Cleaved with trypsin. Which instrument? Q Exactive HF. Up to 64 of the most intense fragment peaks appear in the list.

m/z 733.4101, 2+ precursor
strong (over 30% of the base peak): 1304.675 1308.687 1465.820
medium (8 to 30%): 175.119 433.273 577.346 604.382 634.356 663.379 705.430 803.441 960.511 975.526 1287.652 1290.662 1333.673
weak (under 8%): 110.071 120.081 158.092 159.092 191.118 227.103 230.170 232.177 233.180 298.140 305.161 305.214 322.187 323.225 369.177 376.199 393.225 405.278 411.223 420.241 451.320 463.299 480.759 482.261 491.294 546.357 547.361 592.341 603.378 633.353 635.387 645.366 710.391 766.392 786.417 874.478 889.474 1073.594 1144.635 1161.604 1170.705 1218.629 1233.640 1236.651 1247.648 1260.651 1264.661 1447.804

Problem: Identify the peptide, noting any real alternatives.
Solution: [+304.2071]-WTAPEAIAFR, very high

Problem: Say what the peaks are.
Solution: y1 = 175.119 | y2 = 322.187 | y3 = 393.225 | y5 = 577.346 | y7 = 803.441 | y8 = 874.478 | y9 = 975.526 | b1 = 491.294 | b2 = 592.341 | b3 = 663.379 | b5 = 889.474 | b6 = 960.511 | b7 = 1073.594 | b8 = 1144.635 | y1-NH3 = 158.092 | y2-NH3 = 305.161 | y3-NH3 = 376.199 | y7-NH3 = 786.417 | b3-H2O = 645.366 | a1 = 463.299 | a3 = 635.387 | precursor = 1465.820 | int(APE) = 298.140 | int(APEA) = 369.177 | int(PEAI) = 411.223 | int(PEAIA) = 482.261 | Imm-F = 120.081 | Imm-W = 159.092 | whole tag = 305.214

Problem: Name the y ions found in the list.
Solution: y1, y2, y3, y5, y7, y8 and y9.

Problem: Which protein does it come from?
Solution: Ephrin type-A receptor 8 (Epha8, P29321), residues 171 to 180; number of other genes with the same peptide: 2.